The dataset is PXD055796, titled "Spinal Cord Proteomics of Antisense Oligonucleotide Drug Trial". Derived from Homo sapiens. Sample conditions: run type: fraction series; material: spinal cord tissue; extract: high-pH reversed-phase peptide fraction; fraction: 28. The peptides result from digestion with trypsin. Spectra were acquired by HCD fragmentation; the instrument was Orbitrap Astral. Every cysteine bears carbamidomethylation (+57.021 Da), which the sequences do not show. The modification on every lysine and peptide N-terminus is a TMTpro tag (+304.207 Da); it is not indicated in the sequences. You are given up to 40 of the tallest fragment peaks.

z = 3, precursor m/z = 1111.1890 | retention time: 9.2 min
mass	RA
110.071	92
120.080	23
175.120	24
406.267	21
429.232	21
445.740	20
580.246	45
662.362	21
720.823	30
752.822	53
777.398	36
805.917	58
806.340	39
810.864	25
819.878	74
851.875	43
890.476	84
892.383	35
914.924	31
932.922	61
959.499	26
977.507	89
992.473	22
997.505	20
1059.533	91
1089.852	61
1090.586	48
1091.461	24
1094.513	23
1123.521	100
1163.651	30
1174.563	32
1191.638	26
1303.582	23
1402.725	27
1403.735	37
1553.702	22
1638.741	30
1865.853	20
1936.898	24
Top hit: ELDDISLTPDPEPTHEDPNYLM[Oxidation]ANER
Match probability: 90%
Other possibilities: none
Modifications: oxidation on M22 | Monoisotopic mass: 3330.5523 Da | Precursor mass error: -2.1 ppm | Explained intensity: 60% | Bonds covered: 11 of 25 | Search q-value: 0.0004 | From protein: Protein RUFY3 (RUFY3, Q7L099) | Location: 44-69 | Taxon: Homo sapiens
Labelled peaks:
Imm-H 110.07
y1 175.12
a1 406.27
int(DISL) 429.23
b3 662.36
y12-CH4SO²⁺ 720.82
y12²⁺ 752.82
b4 777.40
y14-CH4SO²⁺ 819.88
y14²⁺ 851.88
b5 890.48
b6-H2O 959.50
b6 977.51
parent-CH4SO³⁺ 1089.85
b7 1090.59
y9 1123.52
a8 1163.65
b8 1191.64
y11-CH4SO 1303.58
b10 1403.74
y14-CH4SO 1638.74